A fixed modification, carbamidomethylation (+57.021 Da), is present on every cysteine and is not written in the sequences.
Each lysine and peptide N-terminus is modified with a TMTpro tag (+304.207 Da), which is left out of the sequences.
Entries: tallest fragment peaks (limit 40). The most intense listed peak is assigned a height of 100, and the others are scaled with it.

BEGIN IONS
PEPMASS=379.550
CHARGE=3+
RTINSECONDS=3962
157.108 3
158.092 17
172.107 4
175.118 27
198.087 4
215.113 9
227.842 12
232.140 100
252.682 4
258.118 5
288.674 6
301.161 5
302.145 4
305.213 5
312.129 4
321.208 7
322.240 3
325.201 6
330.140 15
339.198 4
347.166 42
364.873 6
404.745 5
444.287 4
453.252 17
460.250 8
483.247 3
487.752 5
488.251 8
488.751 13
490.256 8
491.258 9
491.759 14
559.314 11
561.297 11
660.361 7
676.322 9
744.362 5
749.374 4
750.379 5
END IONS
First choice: RDTIN(+0.98)GR
Conf.: secure, 99%
Modified residues: deamidation on N5 | Monoisotopic mass: 1135.6270 Da | Explained intensity: 66% | Bond coverage: 6 of 6 | Precursor neutral mass: 1135.628 Da | Residues the ladder does not order: none
Interpreted peaks: 175.118 is y1 +R, 232.140 is y2 +G, 347.166 is y3 +N(+0.98), 460.250 is y4 +I, 561.297 is y5 +T, 676.322 is y6 +D, 288.674 is b2++ +RD, 339.198 is b3++ +T, 453.252 is b5++ +IN(+0.98), 157.108 is y1-H2O, 158.092 is y1-NH3, 215.113 is y2-NH3, 330.140 is y3-NH3, 559.314 is b2-NH3, 660.361 is b3-NH3, 305.213 is cleaved tag

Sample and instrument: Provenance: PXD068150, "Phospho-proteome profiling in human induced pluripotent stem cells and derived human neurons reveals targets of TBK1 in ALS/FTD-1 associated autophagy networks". Sample source (organism): Homo sapiens. Sample conditions: method: TMTpro 18-plex, Orbitrap HCD MS2. The peptides come from proteins digested with trypsin. Fragmentation used: HCD.